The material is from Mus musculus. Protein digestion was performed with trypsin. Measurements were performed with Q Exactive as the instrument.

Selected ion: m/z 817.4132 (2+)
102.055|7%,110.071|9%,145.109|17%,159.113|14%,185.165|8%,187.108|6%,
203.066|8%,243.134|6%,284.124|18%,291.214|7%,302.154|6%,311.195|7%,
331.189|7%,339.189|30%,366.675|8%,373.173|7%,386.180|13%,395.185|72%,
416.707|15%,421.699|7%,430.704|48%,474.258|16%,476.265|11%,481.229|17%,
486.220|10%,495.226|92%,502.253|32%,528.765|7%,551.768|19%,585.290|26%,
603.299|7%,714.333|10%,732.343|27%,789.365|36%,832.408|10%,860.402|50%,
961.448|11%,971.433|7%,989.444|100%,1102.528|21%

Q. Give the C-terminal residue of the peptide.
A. Leucine or isoleucine, symbol L/I.

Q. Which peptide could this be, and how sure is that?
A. [+144.1021]-GHYTEGAELVDSVL
Certainty: secure

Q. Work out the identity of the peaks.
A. 102.055 (Imm-E), 110.071 (Imm-H), 145.109 (whole tag), 159.113 (SV-CO internal), 187.108 (SV internal), 203.066 (DS internal), 243.134 (EL internal), 311.195 (a2), 339.189 (b2), 421.699 (b7-H2O²⁺), 430.704 (b7²⁺), 474.258 (a3), 486.220 (b8-H2O²⁺), 495.226 (b8²⁺), 502.253 (b3), 551.768 (b9²⁺), 585.290 (b4-H2O), 603.299 (b4), 714.333 (b5-H2O), 732.343 (b5), 789.365 (b6), 832.408 (a7), 860.402 (b7), 961.448 (a8), 971.433 (b8-H2O), 989.444 (b8), 1102.528 (b9)

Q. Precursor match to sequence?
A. A theoretical m/z of 817.4131 puts the error at +0.1 ppm.

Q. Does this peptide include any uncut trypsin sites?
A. Zero missed sites.

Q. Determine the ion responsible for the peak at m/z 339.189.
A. m/z 339.189 is b2: the first 2 residues (GH), charge 1+.

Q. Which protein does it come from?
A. Tubulin beta-3 chain (Tubb3, Q9ERD7), residues 104 to 117 (not unique: other genes encoding it, 5).